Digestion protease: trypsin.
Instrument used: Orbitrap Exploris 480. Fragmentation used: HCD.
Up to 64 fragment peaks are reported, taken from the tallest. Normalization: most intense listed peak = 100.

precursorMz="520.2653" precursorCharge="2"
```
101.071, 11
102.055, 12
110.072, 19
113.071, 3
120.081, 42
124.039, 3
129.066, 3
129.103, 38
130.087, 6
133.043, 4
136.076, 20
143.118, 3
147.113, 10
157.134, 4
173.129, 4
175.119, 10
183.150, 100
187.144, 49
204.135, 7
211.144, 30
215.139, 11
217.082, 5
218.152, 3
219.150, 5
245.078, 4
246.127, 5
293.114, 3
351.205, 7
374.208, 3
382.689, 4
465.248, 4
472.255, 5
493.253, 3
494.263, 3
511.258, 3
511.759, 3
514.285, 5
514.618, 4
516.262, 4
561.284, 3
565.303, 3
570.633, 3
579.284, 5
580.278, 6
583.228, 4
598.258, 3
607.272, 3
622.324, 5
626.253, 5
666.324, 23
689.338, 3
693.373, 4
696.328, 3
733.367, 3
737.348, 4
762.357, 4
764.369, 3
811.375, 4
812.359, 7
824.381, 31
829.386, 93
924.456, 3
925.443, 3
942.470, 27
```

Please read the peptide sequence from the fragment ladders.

At charge 2+, a precursor m/z of 520.2653 gives a neutral mass of 1038.516 Da.

From the C-terminus, the y series, with water plus one proton (19.018) as its origin:
y1 147.113: +128.095 = K
y2 204.135: +57.022 = G
y3 351.205: +147.070 = F
y4 465.248: +114.043 = N
y5 579.284: +114.036 = N
y6 666.324: +87.040 = S
y7 829.386: +163.062 = Y
y8 942.470: +113.084 = L/I
What is left from the last y ion to MH+: 97.05 = P

b ladder (N-terminus first), start = proton (1.007):
b2 211.144: +210.137 = tentatively L/I + P, order unknown
b3 374.208: +163.064 = Y

The peptide PIYSNNFGK is the match, with a theoretical mass of 1038.513 Da. Note that the steps do not separate L from I.

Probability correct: 0.99
Fragment annotation: 147.113: y1 | 204.135: y2 | 351.205: y3 | 465.248: y4 | 579.284: y5 | 666.324: y6 | 829.386: y7 | 942.470: y8 | 211.144: b2 | 374.208: b3 | 129.103: y1-H2O | 130.087: y1-NH3 | 811.375: y7-H2O | 812.359: y7-NH3 | 924.456: y8-H2O | 925.443: y8-NH3 | 183.150: a2 | 511.258: precursor-H2O²⁺ | 120.081: immonium F | 136.076: immonium Y | 511.759: precursor-H2O²⁺ M+1